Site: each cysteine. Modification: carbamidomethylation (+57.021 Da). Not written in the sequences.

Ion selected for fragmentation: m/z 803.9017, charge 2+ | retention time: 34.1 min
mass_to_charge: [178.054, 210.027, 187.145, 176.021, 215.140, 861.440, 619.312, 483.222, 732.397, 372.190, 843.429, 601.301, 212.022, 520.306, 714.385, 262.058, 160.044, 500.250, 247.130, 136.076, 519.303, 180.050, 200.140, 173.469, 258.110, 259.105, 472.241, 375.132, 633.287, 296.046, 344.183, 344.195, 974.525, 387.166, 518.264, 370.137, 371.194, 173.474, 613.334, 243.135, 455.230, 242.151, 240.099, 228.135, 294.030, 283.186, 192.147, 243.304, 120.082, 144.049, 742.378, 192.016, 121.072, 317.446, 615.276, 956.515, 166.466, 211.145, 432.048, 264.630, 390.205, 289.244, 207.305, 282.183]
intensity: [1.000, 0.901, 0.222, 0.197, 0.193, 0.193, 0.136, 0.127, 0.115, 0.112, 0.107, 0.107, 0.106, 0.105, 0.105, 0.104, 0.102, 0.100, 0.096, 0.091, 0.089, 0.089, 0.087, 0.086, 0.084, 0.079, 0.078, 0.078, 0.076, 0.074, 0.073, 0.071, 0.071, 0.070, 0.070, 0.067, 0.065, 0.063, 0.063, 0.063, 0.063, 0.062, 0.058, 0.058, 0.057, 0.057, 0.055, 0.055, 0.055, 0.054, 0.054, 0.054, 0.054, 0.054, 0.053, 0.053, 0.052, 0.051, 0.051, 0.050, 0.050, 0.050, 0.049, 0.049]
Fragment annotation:
mz,ion
247.130,y2
633.287,y6
215.140,b2
344.183,b3
472.241,b4
619.312,b5
732.397,b6
861.440,b7
974.525,b8
615.276,y6-H2O
601.301,b5-H2O
714.385,b6-H2O
843.429,b7-H2O
956.515,b8-H2O
187.145,a2
259.105,internal GSN
371.194,internal LEQ
372.190,internal GSNI
387.166,internal QGSN
390.205,internal FLE
518.264,internal LEQF
120.082,imm F
First choice: TLEQFLEIQGSNID
P(correct): 0.99
Modified residues: none
Theoretical neutral mass: 1605.7886 Da
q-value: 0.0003
Termini: one end was not made by the enzyme

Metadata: Organism: Candidatus Kuenenia stuttgartensis. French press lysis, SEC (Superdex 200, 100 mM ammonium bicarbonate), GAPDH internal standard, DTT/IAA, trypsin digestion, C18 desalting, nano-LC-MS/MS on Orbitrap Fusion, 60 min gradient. The sample: run type: fraction series; strain: CSTR1; material: cell extract; extract: size exclusion fraction F3 (0.5 mL); fraction: F3. Protein cleavage by trypsin. Instrument: Orbitrap Fusion; fragmentation: HCD.